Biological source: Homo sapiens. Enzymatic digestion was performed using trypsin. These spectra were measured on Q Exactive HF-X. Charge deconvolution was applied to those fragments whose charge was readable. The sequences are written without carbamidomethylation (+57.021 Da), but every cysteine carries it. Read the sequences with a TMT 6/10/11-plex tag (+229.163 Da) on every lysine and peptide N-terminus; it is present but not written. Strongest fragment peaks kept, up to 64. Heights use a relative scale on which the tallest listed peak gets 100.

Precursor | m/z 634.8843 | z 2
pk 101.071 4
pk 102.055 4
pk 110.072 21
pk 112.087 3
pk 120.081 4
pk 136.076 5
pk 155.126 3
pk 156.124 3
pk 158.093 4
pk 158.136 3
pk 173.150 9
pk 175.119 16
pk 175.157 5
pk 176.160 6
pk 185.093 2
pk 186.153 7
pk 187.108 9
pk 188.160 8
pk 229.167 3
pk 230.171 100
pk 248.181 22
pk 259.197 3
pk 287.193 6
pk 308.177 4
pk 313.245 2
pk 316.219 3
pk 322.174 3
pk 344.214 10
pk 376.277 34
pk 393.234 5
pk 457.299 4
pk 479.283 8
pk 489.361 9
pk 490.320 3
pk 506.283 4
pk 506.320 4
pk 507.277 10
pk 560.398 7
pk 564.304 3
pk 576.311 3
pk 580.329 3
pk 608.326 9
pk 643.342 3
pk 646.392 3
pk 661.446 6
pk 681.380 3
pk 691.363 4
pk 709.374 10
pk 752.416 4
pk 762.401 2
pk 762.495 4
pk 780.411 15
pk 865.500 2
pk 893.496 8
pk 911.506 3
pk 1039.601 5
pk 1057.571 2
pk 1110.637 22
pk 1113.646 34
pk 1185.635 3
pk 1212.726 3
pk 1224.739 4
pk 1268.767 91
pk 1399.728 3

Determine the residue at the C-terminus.
K (lysine).

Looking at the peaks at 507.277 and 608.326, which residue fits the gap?
With a residue mass of 101.048, threonine (T) matches the gap of 101.049.

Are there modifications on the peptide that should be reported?
No reportable modification.

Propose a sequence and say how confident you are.
GGYTTALK
Match confidence: 99%

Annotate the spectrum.
intact tag 230.171; prec 1268.767; y1 376.277; b6 780.411; b5 709.374; b2 344.214; b3 507.277; y2 489.361; b4 608.326; a3 479.283; b7 893.496; y3 560.398; b1 287.193; y4 661.446; Y immonium 136.076; a6 752.416; y5 762.495; b5-H2O 691.363; a2 316.219; a1 259.197; a4 580.329; a5 681.380; a7 865.500; b6-H2O 762.401

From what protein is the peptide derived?
Superkiller complex protein 3 (SKIC3, Q6PGP7), residues 612 to 619.

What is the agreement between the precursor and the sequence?
Computed m/z 634.8844, giving -0.1 ppm error.

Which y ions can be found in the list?
y1, y2, y3, y4 and y5.

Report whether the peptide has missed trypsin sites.
Missed sites: 0.